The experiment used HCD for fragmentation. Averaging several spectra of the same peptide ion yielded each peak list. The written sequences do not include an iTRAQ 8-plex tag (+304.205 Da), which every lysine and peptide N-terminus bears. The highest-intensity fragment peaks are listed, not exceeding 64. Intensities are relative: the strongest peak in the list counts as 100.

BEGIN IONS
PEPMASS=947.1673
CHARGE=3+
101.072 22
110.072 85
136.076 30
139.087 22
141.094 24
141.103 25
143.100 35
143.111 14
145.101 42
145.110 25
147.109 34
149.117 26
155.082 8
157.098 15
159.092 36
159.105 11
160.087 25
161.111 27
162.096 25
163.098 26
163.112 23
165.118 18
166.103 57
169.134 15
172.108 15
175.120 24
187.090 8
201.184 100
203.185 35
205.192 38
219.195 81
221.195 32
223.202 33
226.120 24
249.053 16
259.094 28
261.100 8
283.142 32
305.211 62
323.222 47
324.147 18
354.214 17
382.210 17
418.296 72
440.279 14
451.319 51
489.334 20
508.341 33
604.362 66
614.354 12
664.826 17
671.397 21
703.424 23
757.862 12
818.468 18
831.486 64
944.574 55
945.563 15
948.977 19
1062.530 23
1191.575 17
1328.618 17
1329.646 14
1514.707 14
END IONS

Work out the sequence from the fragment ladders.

Precursor neutral mass is 2838.480 Da (m/z 947.1673, charge state 3+).

y ions read from the C-terminal end; the starting point is water plus a proton (19.018):
y1 451.319: +432.301 = K(+304.21)
y2 508.341: +57.022 = G
y3 671.397: +163.056 = Y
y4 818.468: +147.071 = F
y6 1062.530: +244.062 = a mass that would fit D + E
y7 1191.575: +129.045 = E
y8 1328.618: +137.043 = H
y9 1514.707: +186.089 = W
Remainder from the last y ion to MH+: 1324.78 = a gap (residues unknown)

b series, N-terminal end first, starting from the mass of a proton (1.007):
b1 418.296: +417.289 = L/I with the terminal +304.21
b2 489.334: +71.038 = A
b3 604.362: +115.028 = D
b4 703.424: +99.062 = V
b5 831.486: +128.062 = Q
b6 944.574: +113.088 = L/I

Joining the ladders at b 944.574 and y 1514.707: 381.21 = a gap (residues unknown)

Sequence with mass gaps: LADVQL[gap 381.21]WHE[gap 244.062]FYGK. L stands for leucine or isoleucine, which have the same mass.

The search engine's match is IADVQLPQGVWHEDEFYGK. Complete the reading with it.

PQGV weighs 381.201, for the gap of 381.21.
DE weighs 244.070, for the gap of 244.062.
The peptide's calculated mass is 2838.480 Da.

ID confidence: almost certain, 99%
Peak labels: 101.072 Imm-Q | 110.072 Imm-H | 136.076 Imm-Y | 159.092 Imm-W | 283.142 internal PQG | 305.211 whole tag | 382.210 internal PQGV | 418.296 b1+ | 451.319 y1+ | 489.334 b2+ | 508.341 y2+ | 604.362 b3+ | 664.826 y8++ | 671.397 y3+ | 703.424 b4+ | 757.862 y9++ | 818.468 y4+ | 831.486 b5+ | 944.574 b6+ | 945.563 b6+ isotope | 1062.530 y6+ | 1191.575 y7+ | 1328.618 y8+ | 1514.707 y9+